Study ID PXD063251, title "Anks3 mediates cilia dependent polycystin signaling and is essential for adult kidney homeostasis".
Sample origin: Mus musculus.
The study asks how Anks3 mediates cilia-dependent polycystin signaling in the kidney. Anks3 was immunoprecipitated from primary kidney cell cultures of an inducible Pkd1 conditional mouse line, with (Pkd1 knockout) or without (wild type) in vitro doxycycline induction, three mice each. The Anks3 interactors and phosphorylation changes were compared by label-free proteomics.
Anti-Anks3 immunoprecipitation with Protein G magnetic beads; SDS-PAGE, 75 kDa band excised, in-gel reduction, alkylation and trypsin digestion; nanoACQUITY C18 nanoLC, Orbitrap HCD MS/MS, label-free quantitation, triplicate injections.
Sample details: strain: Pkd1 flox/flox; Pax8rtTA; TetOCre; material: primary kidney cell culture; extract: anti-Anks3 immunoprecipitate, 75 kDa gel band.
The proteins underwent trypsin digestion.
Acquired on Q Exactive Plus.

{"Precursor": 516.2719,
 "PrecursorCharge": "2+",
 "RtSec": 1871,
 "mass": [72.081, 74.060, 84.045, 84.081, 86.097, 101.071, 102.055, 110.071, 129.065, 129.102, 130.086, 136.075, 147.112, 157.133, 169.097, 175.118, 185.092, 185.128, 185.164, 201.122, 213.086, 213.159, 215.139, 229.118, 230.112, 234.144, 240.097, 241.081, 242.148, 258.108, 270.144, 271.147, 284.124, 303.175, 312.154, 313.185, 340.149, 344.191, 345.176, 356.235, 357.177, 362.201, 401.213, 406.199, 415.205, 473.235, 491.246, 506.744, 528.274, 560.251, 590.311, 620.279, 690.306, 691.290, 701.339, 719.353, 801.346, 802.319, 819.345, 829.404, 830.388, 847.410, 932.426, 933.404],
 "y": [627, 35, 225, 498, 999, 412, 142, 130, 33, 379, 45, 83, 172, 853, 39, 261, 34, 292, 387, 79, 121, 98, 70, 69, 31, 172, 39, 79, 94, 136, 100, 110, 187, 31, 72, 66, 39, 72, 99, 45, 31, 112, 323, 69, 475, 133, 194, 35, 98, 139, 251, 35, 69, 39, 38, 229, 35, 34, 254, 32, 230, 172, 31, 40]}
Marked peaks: y1 = 147.112, y2 = 234.144, y3 = 362.201, y4 = 491.246, y5 = 590.311, y6 = 719.353, y7 = 847.410, b2 = 185.128, b3 = 313.185, y1-H2O = 129.102, y1-NH3 = 130.086, y3-H2O = 344.191, y3-NH3 = 345.176, y4-H2O = 473.235, y6-H2O = 701.339, y7-H2O = 829.404, y7-NH3 = 830.388, y7-H2O^2 = 415.205, a2 = 157.133, int EV-CO = 201.122, int EV = 229.118, int QE-CO = 230.112, int QE-H2O = 240.097, int LQ = 242.148, int QE = 258.108, int QEV = 357.177, imm(V) = 72.081, imm(E-H2O) = 84.045, imm(K-NH3) = 84.081, imm(L/I) = 86.097, imm(Q) = 101.071, imm(E) = 102.055
Assignment: ALQEVEQSK (prob. 0.99)
Mods: none
Chemical formula: C43H74N12O17
Error: -0.2 ppm
Cleavages seen: 7 of 8
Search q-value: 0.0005
Order taken from the database: A1-L2